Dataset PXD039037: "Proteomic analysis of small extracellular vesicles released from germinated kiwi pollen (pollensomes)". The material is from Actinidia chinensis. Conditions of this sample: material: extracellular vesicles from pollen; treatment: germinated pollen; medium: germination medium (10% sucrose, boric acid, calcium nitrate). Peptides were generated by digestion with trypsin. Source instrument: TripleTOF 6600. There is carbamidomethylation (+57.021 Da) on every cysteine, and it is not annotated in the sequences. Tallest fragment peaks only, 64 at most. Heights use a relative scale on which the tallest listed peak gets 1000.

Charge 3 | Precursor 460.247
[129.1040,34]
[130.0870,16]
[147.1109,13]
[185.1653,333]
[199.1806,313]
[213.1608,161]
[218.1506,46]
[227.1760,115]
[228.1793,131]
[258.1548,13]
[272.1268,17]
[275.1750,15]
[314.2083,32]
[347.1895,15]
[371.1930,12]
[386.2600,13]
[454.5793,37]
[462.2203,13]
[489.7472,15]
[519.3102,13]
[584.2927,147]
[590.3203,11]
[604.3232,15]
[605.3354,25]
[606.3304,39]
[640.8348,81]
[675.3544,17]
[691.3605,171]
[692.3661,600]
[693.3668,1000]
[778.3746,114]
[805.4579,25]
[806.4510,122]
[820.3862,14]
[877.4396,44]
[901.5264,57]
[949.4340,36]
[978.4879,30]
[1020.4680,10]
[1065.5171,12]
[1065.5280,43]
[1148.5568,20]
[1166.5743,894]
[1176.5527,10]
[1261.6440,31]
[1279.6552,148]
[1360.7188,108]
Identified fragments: y11 (1166.5743); a2 (185.1653); b2 (213.1608); y12 (1279.6552); y7 (778.3746); y2 (218.1506); y8 (877.4396); y10 (1065.5280); precursor-NH3+++ (454.5793); y1-H2O (129.1040); b3 (314.2083); y12-H2O (1261.6440); y9 (978.4879); y11-H2O (1148.5568); y1-NH3 (130.0870); y3 (347.1895); y9++ (489.7472); y1 (147.1109); y4 (462.2203); y5 (590.3203)
ID: VLTSTVGMKDEAK [near certain, 99%]
Modifications: none | Intensity explained: 40% | Bond coverage: 11 of 12 | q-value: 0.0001 | Source protein: DNA/RNA-binding protein Alba-like protein (CEY00_Acc08978, A0A2R6R977) | Taxon: Actinidia chinensis | Neutral mass: 1377.719 Da | Order taken from the database: G7-M8